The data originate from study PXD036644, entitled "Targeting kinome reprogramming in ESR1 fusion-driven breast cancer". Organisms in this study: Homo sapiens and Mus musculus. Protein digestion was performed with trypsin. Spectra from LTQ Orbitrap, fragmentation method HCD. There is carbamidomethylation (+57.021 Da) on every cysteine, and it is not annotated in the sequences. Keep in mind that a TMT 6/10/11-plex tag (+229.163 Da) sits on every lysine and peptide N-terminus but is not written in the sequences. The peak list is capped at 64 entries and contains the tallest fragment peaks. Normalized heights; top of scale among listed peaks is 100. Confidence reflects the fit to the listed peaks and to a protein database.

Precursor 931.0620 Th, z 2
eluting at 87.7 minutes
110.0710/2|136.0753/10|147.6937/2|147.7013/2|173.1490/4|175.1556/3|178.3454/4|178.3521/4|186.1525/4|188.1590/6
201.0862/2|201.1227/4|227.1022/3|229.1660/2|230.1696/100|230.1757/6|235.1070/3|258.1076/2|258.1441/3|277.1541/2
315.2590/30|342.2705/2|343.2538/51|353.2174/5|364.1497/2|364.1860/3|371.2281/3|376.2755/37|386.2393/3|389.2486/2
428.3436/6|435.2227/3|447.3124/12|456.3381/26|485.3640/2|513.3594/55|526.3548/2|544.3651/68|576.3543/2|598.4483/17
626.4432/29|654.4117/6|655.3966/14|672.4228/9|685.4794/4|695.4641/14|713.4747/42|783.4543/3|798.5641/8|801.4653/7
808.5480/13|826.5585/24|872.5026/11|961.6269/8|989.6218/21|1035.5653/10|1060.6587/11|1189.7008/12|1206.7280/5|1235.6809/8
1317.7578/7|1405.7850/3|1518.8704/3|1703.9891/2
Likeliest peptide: LLGISLYAEQPAK (prob. 99%)
Modified residues: only the fixed ones
Precursor mass error: -1.7 ppm
Matched intensity: 92%
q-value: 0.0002
Protein: Mitochondrial intermediate peptidase (MIPEP, Q99797)
Protein positions: 397-409
Species: Homo sapiens
Order not fixed by the main ion series: none
Ion assignments: Imm-Y (136.08), int. AE (201.09), int. IS (201.12), whole tag (230.17), int. YA (235.11), int. EQ (258.11), int. GIS (258.14), int. LY (277.15), a1 (315.26), b1 (343.25), int. YAE (364.15), int. SLY (364.19), int. LGIS (371.23), y1 (376.28), a2 (428.34), int. SLYA (435.22), y2 (447.31), b2 (456.34), a3 (485.36), b3 (513.36), y3-H2O (526.35), y3 (544.37), a4 (598.45), b4 (626.44), y4-H2O (654.41), y4-NH3 (655.40), y4 (672.42), a5 (685.48), b5-H2O (695.46), b5 (713.47), y5-H2O (783.45), a6 (798.56), y5 (801.47), b6-H2O (808.55), b6 (826.56), y6 (872.50), a7 (961.63), b7 (989.62), y7 (1035.57), b8 (1060.66), b9 (1189.70), y9 (1235.68), b10 (1317.76), y11 (1405.79), y12 (1518.87)